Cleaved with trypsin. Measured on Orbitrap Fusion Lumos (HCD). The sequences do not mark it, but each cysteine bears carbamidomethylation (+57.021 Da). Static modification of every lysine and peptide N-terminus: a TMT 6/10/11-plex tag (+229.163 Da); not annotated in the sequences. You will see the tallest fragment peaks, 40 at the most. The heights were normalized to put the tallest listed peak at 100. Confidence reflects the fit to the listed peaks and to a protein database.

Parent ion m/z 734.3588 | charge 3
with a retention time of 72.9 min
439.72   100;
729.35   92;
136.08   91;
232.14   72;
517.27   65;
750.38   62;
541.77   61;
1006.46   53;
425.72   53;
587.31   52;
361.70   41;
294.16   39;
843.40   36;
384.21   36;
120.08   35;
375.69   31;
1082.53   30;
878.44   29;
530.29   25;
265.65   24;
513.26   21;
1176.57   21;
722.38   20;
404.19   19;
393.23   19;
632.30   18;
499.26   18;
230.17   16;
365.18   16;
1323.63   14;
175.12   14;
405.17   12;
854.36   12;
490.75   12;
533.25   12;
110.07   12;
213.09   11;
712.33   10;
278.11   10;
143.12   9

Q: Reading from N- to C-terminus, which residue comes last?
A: R, that is, arginine.

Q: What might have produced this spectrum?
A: YHGYQFGIYNPDLGDGR
Confidence: 99%

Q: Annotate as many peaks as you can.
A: y1+ 175.12; y2+ 232.14; y4+ 404.19; y5+ 517.27; y6+ 632.30; y7+ 729.35; y7++ 365.18; y8+ 843.40; y9+ 1006.46; y11+ 1176.57; y12+ 1323.63; b1+ 393.23; b2+ 530.29; b2++ 265.65; b3+ 587.31; b3++ 294.16; b4+ 750.38; b4++ 375.69; b5+ 878.44; b5++ 439.72; b6++ 513.26; b7+ 1082.53; b7++ 541.77; y5-H2O+ 499.26; y7-NH3+ 712.33; b7-NH3++ 533.25; a4+ 722.38; int(PD) 213.09; int(YN) 278.11; immonium H 110.07; immonium F 120.08; immonium Y 136.08; whole tag 230.17